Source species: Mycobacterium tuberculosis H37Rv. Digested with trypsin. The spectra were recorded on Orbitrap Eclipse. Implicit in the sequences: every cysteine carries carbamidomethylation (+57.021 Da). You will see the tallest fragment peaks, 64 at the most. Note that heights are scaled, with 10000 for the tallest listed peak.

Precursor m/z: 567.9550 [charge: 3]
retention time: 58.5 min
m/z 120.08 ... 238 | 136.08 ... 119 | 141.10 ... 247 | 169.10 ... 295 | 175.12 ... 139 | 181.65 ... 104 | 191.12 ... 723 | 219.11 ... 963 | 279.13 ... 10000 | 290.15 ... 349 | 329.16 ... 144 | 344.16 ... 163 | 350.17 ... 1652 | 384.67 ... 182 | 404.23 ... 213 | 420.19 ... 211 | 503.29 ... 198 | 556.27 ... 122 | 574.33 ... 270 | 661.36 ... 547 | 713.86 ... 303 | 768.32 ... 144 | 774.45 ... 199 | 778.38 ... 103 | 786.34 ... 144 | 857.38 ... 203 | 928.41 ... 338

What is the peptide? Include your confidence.
RGDPDSGTAALSAVSAAR
Conf.: 99%

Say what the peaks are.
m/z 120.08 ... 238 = ? | 136.08 ... 119 = ? | 141.10 ... 247 = ? | 169.10 ... 295 = ? | 175.12 ... 139 = y1 | 181.65 ... 104 = ? | 191.12 ... 723 = ? | 219.11 ... 963 = ? | 279.13 ... 10000 = ? | 290.15 ... 349 = ? | 329.16 ... 144 = b3 | 344.16 ... 163 = ? | 350.17 ... 1652 = ? | 384.67 ... 182 = b8-H2O 2+ | 404.23 ... 213 = y4 | 420.19 ... 211 = b9-H2O 2+ | 503.29 ... 198 = y5 | 556.27 ... 122 = ? | 574.33 ... 270 = y6 | 661.36 ... 547 = y7 | 713.86 ... 303 = ? | 768.32 ... 144 = b8-H2O | 774.45 ... 199 = y8 | 778.38 ... 103 = ? | 786.34 ... 144 = b8 | 857.38 ... 203 = b9 | 928.41 ... 338 = b10